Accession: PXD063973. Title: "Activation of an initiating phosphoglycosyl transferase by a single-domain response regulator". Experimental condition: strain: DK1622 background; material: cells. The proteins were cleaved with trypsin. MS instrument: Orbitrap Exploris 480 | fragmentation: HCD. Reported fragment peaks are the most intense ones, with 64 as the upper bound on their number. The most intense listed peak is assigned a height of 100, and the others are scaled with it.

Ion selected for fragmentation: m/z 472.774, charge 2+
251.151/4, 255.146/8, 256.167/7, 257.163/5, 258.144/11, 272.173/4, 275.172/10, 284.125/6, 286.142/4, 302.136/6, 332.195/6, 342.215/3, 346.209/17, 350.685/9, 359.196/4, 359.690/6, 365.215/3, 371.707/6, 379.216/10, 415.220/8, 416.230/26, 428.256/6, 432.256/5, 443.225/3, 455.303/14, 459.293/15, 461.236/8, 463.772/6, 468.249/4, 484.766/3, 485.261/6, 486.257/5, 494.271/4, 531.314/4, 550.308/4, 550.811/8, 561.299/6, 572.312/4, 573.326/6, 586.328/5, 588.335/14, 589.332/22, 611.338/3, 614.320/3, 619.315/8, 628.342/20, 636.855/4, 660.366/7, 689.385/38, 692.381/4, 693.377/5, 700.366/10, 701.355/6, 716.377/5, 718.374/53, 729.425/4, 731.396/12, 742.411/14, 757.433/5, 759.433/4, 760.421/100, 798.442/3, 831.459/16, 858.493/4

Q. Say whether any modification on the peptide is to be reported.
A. Nope.

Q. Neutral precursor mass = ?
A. 943.533 Da, from (m/z − 1.00728) × 2.

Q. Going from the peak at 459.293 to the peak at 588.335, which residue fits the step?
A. For a gap of 129.042, the match is glutamate (E), with residue mass 129.043.

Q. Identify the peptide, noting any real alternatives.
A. ALATEIAQK (very high, 98%)

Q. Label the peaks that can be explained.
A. 256.167 is b3, 257.163 is y2-H2O, 258.144 is y2-NH3, 275.172 is y2, 284.125 is int(ATE-H2O), 302.136 is int(ATE), 346.209 is y3, 371.707 is y7-H2O++, 415.220 is int(LATE), 428.256 is y8-H2O++, 459.293 is y4, 463.772 is precursor-H2O++, 468.249 is b5-H2O, 486.257 is b5, 588.335 is y5, 689.385 is y6, 742.411 is y7-H2O, 760.421 is y7, 798.442 is b8
Probable co-eluting peptide: DVAVESVAR, 2+, precursor 473.25. Ions: 286.142 is b3, 432.256 is y4, 561.299 is y5, 660.366 is y6